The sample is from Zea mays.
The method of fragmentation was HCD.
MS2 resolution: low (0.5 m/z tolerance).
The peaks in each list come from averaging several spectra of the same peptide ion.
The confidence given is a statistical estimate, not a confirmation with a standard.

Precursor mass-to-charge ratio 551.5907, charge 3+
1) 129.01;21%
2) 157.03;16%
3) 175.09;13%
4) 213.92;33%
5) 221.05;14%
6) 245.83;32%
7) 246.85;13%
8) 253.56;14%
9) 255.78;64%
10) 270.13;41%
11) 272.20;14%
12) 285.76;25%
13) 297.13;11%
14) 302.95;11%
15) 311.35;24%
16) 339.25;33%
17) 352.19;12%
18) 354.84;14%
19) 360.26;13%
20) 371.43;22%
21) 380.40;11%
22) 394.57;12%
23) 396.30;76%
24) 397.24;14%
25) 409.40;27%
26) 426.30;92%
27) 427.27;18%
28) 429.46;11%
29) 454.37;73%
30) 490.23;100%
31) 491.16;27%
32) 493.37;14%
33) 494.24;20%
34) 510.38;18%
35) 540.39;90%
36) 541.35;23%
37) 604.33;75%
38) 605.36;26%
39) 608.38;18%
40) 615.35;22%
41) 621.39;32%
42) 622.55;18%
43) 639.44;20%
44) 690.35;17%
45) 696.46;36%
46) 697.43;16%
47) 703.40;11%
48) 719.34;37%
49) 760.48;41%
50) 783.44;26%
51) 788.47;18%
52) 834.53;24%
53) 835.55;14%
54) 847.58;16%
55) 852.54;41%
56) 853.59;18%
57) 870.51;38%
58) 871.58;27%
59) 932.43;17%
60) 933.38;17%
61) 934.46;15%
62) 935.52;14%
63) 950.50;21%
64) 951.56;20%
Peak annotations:
  175.09 y(1) +R
  490.23 y(4) +PM[Oxidation]A
  604.33 y(5) +N
  703.40 y(6) +V
  352.19 y(6) 2+
  760.48 y(7) +G
  847.58 y(8) +S
  270.13 b(2) +RL
  494.24 b(4) +S[Phospho]G
  719.34 b(6) +PQ
  360.26 b(6) 2+
  950.50 b(9) +SSG
  157.03 y(1)-H2O
  339.25 b(3)-H3PO4
  396.30 b(4)-H3PO4
  493.37 b(5)-H3PO4
  621.39 b(6)-H3PO4
  311.35 b(6)-H3PO4 2+
  354.84 b(7)-H3PO4 2+
  245.83 y(4) 2+ or y(2)
  397.24 b(4)-H3PO4 13C
  491.16 y(4) 13C
  605.36 y(5) 13C
Peptide: RLS[Phospho]GPQSSGVNPM[Oxidation]AR
Conf.: confident
Theoretical neutral mass: 1651.7502 Da | Backbone bonds with an ion: 9 of 14 | Residues whose order the peaks leave open: R1-L2, S3-G4, P5-Q6, P12-A14